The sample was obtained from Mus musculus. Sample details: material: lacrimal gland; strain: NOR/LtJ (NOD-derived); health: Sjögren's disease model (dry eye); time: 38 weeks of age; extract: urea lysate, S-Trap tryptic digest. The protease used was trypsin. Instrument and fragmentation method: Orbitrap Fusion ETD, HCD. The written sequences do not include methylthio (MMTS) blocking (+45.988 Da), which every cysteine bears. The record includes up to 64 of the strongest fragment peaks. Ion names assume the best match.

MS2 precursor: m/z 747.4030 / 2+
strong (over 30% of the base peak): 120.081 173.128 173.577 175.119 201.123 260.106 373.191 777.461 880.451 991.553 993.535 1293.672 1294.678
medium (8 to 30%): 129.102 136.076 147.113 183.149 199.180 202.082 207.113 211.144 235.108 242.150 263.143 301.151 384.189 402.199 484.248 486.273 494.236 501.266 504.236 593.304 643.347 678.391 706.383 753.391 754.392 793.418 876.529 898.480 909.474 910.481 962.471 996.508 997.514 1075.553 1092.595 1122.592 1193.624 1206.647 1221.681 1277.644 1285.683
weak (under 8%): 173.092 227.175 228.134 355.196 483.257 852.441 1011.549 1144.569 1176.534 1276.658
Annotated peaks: immonium F (120.081); a2 (173.128); y1 (175.119); b2 (201.123); internal SN (202.082); internal VSN (301.151); b4-H2O (384.189); b4 (402.199); b5-H2O (483.257); y4 (494.236); b5 (501.266); y5 (593.304); y6 (706.383); y7 (793.418); y8 (880.451); y9 (993.535); y10 (1092.595); y11 (1206.647); y12-NH3 (1276.658); y12 (1293.672); y12 isotope (1294.678)
Assignment: TVSNVISSIVFGDR
Confidence: 99%
Mods: none; Elemental formula: C65H108N18O22; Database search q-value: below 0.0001; Neutral mass: 1492.791 Da